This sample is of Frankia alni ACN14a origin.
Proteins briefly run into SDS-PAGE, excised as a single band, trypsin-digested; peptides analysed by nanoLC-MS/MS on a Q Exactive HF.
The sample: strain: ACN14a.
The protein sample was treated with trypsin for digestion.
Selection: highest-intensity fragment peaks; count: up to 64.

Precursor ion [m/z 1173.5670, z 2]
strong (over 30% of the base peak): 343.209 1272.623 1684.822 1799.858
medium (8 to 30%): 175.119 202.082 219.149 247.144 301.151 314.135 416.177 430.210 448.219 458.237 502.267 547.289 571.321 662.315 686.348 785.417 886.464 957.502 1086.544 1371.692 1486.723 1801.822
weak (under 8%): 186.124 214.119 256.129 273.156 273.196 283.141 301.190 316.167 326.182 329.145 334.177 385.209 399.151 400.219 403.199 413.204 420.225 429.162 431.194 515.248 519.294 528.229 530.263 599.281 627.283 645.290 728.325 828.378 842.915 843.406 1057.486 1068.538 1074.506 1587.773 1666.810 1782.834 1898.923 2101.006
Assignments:
- y1, 175.119
- y3, 343.209
- y4, 458.237
- y5, 571.321
- y6, 686.348
- y7, 785.417
- y8, 886.464
- y9, 957.502
- y10, 1086.544
- y11, 1272.623
- y12, 1371.692
- y13, 1486.723
- y14, 1587.773
- y15, 1684.822
- y15(2+), 842.915
- y16, 1799.858
- y17, 1898.923
- b2, 247.144
- b3, 334.177
- b4, 448.219
- b5, 547.289
- b6, 662.315
- b10, 1074.506
- y3-NH3, 326.182
- y10-H2O, 1068.538
- y15-H2O, 1666.810
- y16-NH3, 1782.834
- b3-H2O, 316.167
- b4-H2O, 430.210
- b4-NH3, 431.194
- b5-NH3, 530.263
- b6-NH3, 645.290
- b10-NH3, 1057.486
- a2, 219.149
- a4, 420.225
- a5, 519.294
- int. NV-CO, 186.124
- int. SN, 202.082
- int. NV, 214.119
- int. VSN-H2O, 283.141
- int. VSN, 301.151
- int. DPT, 314.135
- int. NVD, 329.145
- int. VSNV, 400.219
- int. VDPT, 413.204
- int. SNVD, 416.177
- int. DPTD, 429.162
- int. PTDVW, 599.281
- int. PTDVWE, 728.325
Best candidate: FVSNVDPTDVWEATVDLDPAR
How sure: 99%
Elemental formula: C104H156N26O36
Mass error: +0.8 ppm
Explained intensity: 91%
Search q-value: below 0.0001
Species: Frankia alni
Order not fixed by the main ion series: F1-V2, P19-A20